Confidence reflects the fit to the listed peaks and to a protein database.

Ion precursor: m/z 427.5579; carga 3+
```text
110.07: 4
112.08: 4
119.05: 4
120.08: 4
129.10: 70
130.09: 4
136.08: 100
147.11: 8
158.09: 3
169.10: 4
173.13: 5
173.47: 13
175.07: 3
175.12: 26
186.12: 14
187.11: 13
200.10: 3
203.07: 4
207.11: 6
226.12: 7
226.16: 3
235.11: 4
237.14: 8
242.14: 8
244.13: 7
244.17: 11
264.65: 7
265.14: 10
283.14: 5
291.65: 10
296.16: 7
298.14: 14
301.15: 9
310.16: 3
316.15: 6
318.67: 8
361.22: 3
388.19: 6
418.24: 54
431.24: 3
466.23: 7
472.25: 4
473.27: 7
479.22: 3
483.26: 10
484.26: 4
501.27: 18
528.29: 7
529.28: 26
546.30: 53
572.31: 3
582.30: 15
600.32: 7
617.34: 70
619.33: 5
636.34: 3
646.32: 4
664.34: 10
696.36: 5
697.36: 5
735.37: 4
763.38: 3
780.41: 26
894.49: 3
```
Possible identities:
1. GKDSLYAQGK[+58.0055]R	75%
Peaks accounted for: 136.08 [immonium Y]; 158.09 [y1-17]; 169.10 [b2-17]; 175.07 [int DS-28]; 175.12 [y1]; 186.12 [b2]; 200.10 [int AQ]; 203.07 [int DS]; 207.11 [int YA-28]; 235.11 [int YA]; 244.13 [int KD]; 265.14 [y4-17^2+]; 283.14 [b3-18]; 298.14 [int DSL-18]; 301.15 [b3]; 316.15 [int DSL]; 361.22 [y2]; 388.19 [b4]; 418.24 [y3]; 473.27 [a5]; 479.22 [int DSLY]; 483.26 [b5-18]; 501.27 [b5]; 528.29 [y4-18]; 529.28 [y4-17]; 546.30 [y4]; 600.32 [y5-17]; 617.34 [y5]; 636.34 [a6]; 646.32 [b6-18]; 664.34 [b6]; 735.37 [b7]; 763.38 [y6-17]; 780.41 [y6]

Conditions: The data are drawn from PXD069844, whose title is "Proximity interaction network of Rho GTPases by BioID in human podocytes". The analysed material came from Homo sapiens. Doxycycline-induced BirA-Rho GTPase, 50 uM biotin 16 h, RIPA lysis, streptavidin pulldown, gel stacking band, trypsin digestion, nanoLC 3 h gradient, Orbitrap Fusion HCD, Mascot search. Sample conditions: material: immortalized podocytes, streptavidin pulldown; treatment: BioID bait Cdc42; genotype: wild type. Peptides were generated by digestion with trypsin. Which instrument? Orbitrap Fusion.